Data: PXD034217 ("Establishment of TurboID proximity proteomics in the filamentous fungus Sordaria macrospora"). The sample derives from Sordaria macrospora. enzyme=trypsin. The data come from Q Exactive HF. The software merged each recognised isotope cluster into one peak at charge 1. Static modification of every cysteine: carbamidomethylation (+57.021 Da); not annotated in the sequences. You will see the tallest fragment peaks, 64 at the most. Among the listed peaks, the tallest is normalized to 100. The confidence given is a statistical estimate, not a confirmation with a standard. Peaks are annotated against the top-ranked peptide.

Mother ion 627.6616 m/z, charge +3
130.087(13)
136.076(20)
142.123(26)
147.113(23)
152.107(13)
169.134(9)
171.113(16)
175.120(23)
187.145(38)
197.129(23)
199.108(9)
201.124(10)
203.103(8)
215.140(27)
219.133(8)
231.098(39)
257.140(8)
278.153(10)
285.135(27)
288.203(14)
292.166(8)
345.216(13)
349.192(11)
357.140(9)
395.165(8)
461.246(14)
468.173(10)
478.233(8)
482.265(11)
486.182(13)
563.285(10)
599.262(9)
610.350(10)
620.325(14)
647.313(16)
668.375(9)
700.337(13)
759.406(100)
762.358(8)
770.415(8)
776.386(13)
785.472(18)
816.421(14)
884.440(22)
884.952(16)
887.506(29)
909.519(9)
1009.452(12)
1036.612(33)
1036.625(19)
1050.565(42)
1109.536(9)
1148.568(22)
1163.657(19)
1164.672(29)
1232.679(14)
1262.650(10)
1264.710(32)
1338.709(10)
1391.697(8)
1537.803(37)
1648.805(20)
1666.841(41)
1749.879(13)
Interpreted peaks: 147.11 (y1 +K); 278.15 (y2 +M); 349.19 (y3 +A); 478.23 (y4 +E); 759.41 (y7 +PAL); 887.51 (y8 +K); 1050.57 (y9 +Y); 1163.66 (y10 +L); 1264.71 (y11 +T); 668.38 (y12++ +A); 1537.80 (y14 +SD); 1666.84 (y15 +E); 884.44 (y16++ +T); 215.14 (b2 +LT); 130.09 (y1-NH3); 1648.81 (y15-H2O); 1749.88 (y16-H2O); 197.13 (b2-H2O); 599.26 (b6-H2O); 187.15 (a2); 203.10 (internal TE-CO); 231.10 (internal TE); 292.17 (internal YK); 482.27 (internal PALEA); 136.08 (immonium Y)
Hits:
  LTESDATLYKPALEAMK, very high, 99%
Error: +1.5 ppm
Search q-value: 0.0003
Order not fixed by the main ion series: S4-D5, P11-L13